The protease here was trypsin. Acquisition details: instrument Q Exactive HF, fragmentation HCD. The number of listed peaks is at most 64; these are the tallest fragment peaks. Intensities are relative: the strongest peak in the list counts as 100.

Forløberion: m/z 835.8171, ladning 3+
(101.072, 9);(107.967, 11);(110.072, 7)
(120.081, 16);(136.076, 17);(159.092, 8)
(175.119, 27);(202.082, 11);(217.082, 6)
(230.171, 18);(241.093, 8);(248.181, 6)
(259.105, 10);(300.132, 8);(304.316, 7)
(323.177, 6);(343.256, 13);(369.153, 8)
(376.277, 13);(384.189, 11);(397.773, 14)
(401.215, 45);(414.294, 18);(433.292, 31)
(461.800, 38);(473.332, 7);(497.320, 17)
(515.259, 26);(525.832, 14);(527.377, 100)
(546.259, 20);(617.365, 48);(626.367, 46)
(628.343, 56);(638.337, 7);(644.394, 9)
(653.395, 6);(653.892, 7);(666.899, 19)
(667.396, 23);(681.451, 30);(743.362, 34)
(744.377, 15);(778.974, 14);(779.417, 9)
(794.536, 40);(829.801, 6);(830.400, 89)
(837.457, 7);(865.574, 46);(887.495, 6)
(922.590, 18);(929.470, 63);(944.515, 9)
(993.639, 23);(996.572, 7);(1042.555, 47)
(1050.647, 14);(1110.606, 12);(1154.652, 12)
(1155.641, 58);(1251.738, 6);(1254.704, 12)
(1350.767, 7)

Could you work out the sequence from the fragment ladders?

For the precursor at m/z 835.8171 in charge state 3+, the neutral mass is 2504.429 Da.

y series, read from the C-terminus, starting from water plus a proton (19.018):
y1 175.119: +156.101 = R
y3 401.215: +226.096 = a gap, perhaps E + P
y4 515.259: +114.044 = N
y5 628.343: +113.084 = L/I
y7 830.400: +202.057 = a gap, perhaps D + S
y8 929.470: +99.070 = V
y9 1042.555: +113.085 = L/I
y10 1155.641: +113.086 = L/I
y11 1254.704: +99.063 = V
Going from the last y ion to the whole peptide (MH+): 1250.73 = unidentified residues

Beginning at a proton (1.007), read the b ions from the N-terminus:
b1 343.256: +342.249 = L/I with the terminal +229.16
b2 414.294: +71.038 = A
b3 527.377: +113.083 = L/I
b5 681.451: +154.074 = a gap, perhaps G + P
b6 794.536: +113.085 = L/I
b7 865.574: +71.038 = A
b8 922.590: +57.016 = G
b9 993.639: +71.049 = A
b10 1050.647: +57.008 = G
b12 1251.738: +201.091 = a gap, perhaps N + S

These steps get as far as [+229.1629]-LAL{154.074}LAGAG{201.091}VLLV{202.057}LN{226.096}R, leaving the gaps open. L is written for L/I.

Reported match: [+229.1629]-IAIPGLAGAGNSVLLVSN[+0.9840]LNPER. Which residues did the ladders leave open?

The gap of 154.074 is PG, calculated 154.074.
The gap of 201.091 is NS, calculated 201.075.
The gap of 202.057 is SN[+0.9840], calculated 202.059.
The gap of 226.096 is PE, calculated 226.095.
The whole peptide comes to 2504.417 Da, against 2504.429 measured.

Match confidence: 99%
Marked peaks: 175.119 is y1, 202.082 is NS internal, 230.171 is intact tag, 241.093 is GNS-H2O internal, 259.105 is GNS internal, 300.132 is GAGN internal, 343.256 is b1, 384.189 is y3-NH3, 401.215 is y3, 414.294 is b2, 515.259 is y4, 527.377 is b3, 628.343 is y5, 681.451 is b5, 794.536 is b6, 830.400 is y7, 865.574 is b7, 922.590 is b8, 929.470 is y8, 993.639 is b9, 1042.555 is y9, 1050.647 is b10, 1155.641 is y10, 1251.738 is b12, 1254.704 is y11